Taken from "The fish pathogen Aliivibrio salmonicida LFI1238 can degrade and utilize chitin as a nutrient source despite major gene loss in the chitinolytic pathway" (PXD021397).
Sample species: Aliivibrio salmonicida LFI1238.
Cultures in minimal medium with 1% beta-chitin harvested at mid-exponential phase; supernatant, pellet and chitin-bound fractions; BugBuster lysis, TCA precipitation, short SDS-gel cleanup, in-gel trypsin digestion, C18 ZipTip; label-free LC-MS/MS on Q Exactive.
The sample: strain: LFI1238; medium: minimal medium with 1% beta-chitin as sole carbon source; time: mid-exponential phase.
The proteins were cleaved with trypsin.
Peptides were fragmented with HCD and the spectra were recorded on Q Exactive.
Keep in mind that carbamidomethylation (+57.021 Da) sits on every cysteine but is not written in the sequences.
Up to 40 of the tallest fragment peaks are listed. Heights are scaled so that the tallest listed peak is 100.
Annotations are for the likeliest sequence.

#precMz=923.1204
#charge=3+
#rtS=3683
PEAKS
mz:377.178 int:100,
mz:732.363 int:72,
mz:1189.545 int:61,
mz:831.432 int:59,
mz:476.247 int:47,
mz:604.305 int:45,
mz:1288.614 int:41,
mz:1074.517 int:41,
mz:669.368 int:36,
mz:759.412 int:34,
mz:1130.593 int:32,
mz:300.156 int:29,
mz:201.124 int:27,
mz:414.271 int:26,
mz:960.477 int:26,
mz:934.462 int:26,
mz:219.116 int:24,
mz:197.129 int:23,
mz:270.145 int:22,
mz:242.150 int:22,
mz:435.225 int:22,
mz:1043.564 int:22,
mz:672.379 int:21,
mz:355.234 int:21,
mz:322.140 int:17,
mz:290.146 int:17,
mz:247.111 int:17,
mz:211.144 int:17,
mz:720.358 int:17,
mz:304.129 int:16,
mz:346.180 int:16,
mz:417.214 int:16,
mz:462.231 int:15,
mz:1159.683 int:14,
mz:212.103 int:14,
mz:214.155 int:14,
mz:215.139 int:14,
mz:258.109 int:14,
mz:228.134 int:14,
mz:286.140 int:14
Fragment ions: y2 +DR (290.146); y3 +S (377.178); y4 +V (476.247); y5 +Q (604.305); y6 +Q (732.363); y7 +V (831.432); y8 +E (960.477); y9 +N (1074.517); y10 +D (1189.545); y11 +V (1288.614); b2 +IS (201.124); b4 +SF (435.225); b7 +LDG (720.358); b3-H2O (270.145); b4-H2O (417.214); M(+15.99)V-CO internal (219.116); VQ internal (228.134); M(+15.99)V internal (247.111); LDG internal (286.140); LGE internal (300.156); SSF-H2O internal (304.129); SSF internal (322.140)
Putative IDs:
#1 ISSFLDGISLGELM(+15.99)VDNEVQQVSDR - 0.99
Formula: C117H191N31O44S
Theoretical neutral mass: 2766.3382 Da
Precursor error: +0.4 ppm
Source protein: HTH-type transcriptional regulator IscR (iscR, B6EGX4)
Position in protein: 117-141
Observed mass: 2766.339 Da